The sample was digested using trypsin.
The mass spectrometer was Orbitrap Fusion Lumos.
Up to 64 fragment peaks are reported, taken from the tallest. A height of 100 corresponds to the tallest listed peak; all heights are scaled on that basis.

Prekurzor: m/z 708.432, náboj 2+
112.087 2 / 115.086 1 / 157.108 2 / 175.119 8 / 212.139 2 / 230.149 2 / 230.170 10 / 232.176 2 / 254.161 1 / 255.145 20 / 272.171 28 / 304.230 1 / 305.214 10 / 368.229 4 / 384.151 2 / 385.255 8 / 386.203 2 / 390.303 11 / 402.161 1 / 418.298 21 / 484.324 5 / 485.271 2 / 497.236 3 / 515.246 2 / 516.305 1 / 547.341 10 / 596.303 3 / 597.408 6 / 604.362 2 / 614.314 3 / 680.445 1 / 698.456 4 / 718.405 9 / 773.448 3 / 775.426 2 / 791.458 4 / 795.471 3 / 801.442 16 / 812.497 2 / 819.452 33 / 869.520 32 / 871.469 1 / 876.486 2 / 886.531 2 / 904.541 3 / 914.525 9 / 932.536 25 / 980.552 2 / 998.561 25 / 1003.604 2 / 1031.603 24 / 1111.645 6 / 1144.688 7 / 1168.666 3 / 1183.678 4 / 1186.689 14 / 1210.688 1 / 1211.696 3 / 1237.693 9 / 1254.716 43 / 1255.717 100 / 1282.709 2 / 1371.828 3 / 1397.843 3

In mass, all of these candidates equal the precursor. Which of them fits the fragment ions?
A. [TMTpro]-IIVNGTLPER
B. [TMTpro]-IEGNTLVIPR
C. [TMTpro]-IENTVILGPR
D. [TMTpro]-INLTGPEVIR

Option B. Matched b and y fragment ions: 3 for A, 17 for B, 7 for C and 4 for D.

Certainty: 99%
Identified fragments:
175.119 y1
272.171 y2
385.255 y3
484.324 y4
597.408 y5
698.456 y6
812.497 y7
869.520 y8
998.561 y9
418.298 b1
547.341 b2
604.362 b3
718.405 b4
819.452 b5
932.536 b6
1031.603 b7
1144.688 b8
157.108 y1-H2O
254.161 y2-H2O
255.145 y2-NH3
368.229 y3-NH3
680.445 y6-H2O
795.471 y7-NH3
980.552 y9-H2O
801.442 b5-H2O
914.525 b6-H2O
390.303 a1
791.458 a5
904.541 a6
1003.604 a7
386.203 int(GNTL)
402.161 int(EGNT)
112.087 immonium R-NH3
305.214 cleaved tag